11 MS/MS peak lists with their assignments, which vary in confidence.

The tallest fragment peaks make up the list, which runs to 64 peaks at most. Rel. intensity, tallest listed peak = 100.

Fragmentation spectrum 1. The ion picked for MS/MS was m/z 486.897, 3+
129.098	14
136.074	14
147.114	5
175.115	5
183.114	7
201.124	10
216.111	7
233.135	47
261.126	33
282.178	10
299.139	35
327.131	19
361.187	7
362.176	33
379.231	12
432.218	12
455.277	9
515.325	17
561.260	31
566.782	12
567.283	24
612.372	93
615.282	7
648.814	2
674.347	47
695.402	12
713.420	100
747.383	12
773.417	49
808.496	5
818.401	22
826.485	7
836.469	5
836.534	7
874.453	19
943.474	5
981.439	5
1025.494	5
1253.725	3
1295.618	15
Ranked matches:
- YYAGWADKYHGK	0.65
What each peak is: {"136.074": "Y immonium", "147.114": "y1", "299.139": "a2", "327.131": "b2", "566.782": "y10^2", "747.383": "y6", "818.401": "y7", "1295.618": "y11"}

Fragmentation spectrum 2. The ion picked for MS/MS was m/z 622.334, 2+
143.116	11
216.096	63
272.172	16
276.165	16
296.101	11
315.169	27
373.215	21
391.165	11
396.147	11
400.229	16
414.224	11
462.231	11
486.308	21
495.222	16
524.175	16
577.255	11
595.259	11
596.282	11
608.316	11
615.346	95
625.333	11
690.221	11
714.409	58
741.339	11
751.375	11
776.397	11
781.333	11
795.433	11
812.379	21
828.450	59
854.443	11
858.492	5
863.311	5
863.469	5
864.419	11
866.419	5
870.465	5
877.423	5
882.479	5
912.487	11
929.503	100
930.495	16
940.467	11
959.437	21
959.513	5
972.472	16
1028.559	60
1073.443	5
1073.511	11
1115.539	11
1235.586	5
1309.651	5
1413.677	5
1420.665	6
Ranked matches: unidentified

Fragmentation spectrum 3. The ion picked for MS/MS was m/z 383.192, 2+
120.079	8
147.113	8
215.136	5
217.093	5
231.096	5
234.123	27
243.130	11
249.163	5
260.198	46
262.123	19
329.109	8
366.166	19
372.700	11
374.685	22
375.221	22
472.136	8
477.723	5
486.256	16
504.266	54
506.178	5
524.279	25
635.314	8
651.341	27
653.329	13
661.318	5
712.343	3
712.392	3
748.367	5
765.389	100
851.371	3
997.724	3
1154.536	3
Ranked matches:
- GFGEDLK	0.20
- GGFEDLK	0.10
What each peak is for the first candidate: {"120.079": "F immonium", "147.113": "y1", "234.123": "a3", "260.198": "y2", "262.123": "b3", "374.685": "precursor-NH3^2", "375.221": "y3", "486.256": "y4-H2O", "504.266": "y4", "506.178": "b5"}

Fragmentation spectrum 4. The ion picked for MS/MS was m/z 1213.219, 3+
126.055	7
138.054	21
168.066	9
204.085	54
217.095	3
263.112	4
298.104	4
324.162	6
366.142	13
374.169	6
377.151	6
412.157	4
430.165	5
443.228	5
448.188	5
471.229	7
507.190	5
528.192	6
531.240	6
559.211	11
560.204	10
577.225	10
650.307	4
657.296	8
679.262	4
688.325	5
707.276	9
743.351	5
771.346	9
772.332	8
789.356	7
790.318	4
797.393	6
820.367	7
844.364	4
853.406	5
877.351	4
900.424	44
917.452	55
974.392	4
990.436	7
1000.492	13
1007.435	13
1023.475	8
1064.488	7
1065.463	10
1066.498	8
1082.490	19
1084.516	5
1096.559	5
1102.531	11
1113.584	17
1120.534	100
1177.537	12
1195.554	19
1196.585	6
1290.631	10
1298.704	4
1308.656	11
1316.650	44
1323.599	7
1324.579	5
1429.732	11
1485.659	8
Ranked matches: no confident match

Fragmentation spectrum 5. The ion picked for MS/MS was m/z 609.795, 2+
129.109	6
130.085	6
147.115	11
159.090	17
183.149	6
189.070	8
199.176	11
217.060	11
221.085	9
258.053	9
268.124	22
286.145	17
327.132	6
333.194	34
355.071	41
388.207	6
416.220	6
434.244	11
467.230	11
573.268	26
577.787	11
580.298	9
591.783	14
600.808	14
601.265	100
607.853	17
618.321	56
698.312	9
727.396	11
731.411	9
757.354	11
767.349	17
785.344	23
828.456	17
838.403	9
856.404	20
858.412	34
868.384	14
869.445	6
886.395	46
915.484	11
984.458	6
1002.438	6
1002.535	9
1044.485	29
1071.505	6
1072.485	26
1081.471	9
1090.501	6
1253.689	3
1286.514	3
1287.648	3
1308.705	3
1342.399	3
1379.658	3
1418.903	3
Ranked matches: no confident match

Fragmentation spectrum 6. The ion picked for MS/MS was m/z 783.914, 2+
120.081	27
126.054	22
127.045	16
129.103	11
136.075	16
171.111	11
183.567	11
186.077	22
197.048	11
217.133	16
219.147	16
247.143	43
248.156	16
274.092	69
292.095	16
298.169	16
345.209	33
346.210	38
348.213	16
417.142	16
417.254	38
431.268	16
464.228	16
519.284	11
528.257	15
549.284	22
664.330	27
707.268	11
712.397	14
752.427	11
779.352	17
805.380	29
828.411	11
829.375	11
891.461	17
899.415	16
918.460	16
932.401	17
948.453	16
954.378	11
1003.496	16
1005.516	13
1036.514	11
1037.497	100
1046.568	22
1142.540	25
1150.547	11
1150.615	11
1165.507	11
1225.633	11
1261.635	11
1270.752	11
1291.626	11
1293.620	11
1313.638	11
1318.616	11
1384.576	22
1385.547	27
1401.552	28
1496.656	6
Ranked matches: no reliable match

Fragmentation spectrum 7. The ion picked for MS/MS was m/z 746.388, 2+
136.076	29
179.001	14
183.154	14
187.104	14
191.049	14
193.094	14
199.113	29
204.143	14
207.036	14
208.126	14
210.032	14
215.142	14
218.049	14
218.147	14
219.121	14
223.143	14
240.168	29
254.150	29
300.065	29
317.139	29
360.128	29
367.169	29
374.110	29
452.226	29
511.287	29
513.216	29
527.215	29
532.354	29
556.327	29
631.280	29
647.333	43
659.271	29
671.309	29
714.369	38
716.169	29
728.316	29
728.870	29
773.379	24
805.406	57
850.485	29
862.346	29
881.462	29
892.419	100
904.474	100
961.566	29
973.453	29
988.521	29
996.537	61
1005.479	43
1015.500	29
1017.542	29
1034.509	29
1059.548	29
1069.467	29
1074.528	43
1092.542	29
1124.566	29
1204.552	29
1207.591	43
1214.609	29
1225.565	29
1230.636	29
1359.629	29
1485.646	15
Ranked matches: no reliable match

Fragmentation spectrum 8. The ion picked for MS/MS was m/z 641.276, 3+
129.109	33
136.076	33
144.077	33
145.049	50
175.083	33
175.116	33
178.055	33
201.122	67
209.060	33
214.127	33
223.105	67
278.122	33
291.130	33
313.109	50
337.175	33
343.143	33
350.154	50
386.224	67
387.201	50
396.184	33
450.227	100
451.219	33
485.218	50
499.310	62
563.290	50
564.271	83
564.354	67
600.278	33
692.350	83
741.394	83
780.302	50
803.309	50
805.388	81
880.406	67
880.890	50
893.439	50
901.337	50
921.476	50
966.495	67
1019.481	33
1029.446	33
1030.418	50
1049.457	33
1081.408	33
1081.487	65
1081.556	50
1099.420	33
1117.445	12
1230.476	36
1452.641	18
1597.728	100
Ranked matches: no reliable match

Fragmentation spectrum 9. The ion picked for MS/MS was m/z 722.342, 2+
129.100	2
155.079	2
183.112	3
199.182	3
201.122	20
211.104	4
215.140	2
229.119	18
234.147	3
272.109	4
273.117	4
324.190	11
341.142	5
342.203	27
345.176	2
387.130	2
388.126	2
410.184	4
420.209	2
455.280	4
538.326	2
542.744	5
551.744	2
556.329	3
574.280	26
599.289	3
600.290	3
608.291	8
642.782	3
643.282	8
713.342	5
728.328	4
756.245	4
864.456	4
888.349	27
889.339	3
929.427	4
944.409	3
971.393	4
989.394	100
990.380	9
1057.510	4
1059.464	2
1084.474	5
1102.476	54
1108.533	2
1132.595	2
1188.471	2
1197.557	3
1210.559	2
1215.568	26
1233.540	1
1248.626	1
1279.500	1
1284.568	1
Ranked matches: unknown

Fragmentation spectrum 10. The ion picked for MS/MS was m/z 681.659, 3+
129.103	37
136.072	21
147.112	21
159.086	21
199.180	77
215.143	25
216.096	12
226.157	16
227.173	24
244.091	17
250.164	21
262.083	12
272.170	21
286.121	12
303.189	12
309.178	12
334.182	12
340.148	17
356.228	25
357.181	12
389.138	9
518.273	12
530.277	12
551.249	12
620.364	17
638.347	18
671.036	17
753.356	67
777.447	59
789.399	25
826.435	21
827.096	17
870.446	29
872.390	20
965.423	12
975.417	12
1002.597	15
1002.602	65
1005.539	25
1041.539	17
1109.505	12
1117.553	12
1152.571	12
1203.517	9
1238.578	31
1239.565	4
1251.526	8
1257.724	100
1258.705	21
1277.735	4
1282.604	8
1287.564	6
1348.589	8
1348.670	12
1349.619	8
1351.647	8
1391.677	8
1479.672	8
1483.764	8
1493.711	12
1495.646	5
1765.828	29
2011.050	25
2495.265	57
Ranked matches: unknown

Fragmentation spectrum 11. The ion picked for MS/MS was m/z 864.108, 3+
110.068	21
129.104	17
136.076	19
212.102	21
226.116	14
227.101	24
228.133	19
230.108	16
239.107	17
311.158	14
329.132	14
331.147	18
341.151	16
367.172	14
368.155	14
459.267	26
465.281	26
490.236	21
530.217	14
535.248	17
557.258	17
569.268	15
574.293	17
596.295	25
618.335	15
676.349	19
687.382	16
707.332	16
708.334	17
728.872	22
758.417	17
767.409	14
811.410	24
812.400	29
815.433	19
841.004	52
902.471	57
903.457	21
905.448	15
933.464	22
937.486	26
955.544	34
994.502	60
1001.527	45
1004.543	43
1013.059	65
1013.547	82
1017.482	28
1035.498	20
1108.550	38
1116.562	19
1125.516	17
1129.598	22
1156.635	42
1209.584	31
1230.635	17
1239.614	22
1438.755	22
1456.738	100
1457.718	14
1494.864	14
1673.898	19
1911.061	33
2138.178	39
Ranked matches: unidentified

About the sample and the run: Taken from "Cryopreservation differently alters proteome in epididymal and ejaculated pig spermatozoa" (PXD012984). Biological source: Sus scrofa domesticus. Sample conditions: material: spermatozoa. Enzyme used for proteolysis: trypsin. The instrument was TripleTOF 5600.